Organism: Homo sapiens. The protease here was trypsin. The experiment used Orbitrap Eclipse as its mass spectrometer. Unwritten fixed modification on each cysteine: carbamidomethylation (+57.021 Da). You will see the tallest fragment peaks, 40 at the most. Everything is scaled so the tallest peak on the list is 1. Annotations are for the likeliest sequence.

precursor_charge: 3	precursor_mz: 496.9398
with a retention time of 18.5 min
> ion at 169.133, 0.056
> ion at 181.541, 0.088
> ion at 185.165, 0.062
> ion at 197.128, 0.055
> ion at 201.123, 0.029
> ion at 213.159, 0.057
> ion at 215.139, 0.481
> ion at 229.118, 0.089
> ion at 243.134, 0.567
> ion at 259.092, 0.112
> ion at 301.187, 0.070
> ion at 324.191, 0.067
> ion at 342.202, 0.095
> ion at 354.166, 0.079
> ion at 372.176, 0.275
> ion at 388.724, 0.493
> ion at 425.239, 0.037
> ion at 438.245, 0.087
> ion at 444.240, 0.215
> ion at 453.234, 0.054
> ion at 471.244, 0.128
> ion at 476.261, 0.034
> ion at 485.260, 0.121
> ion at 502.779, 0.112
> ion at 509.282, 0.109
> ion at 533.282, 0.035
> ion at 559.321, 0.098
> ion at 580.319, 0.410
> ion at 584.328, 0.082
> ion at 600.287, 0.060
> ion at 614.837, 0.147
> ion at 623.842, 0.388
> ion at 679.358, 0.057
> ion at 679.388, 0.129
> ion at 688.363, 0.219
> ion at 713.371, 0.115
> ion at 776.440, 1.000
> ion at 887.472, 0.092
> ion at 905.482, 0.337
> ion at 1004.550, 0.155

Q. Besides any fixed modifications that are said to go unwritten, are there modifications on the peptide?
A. No modification to report.

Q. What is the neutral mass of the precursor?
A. 1487.798 Da, i.e. (m/z − 1.00728) × 3.

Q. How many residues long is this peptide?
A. A total of 14 residues.

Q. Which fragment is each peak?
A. 776.440 = y8, 243.134 = b2, 388.724 = y8++, 215.139 = a2, 580.319 = y6, 623.842 = y12++, 905.482 = y9, 372.176 = b3, 688.363 = y13++, 444.240 = y9-H2O++, 1004.550 = y10, 614.837 = y12-H2O++, 679.388 = y7, 471.244 = int. EELV, 485.260 = b4, 713.371 = b6, 502.779 = y10++, 259.092 = int. EE, 509.282 = y5, 559.321 = y11++, 342.202 = int. ELV, 887.472 = y9-H2O, 229.118 = int. VE, 438.245 = y4, 584.328 = b5, 354.166 = b3-H2O, 301.187 = y3, 324.191 = int. ELV-H2O, 185.165 = int. LV-CO, 213.159 = int. LV, 679.358 = y13-H2O++, 169.133 = int. PV-CO, 197.128 = int. PV, 425.239 = int. VEPV, 533.282 = int. PVAAHG, 476.261 = int. PVAAH, 201.123 = int. VE-CO

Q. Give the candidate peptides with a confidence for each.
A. IEELVEPVAAHGPK
How sure: very high
Competing matches: -

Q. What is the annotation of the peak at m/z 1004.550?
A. That peak, m/z 1004.550, is y10: the last 10 residues (VEPVAAHGPK), charge 1+.

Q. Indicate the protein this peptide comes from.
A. 26S proteasome non-ATPase regulatory subunit 1 (PSMD1, Q99460), residues 921 to 934.

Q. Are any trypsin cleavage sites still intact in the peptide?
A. Count: 0.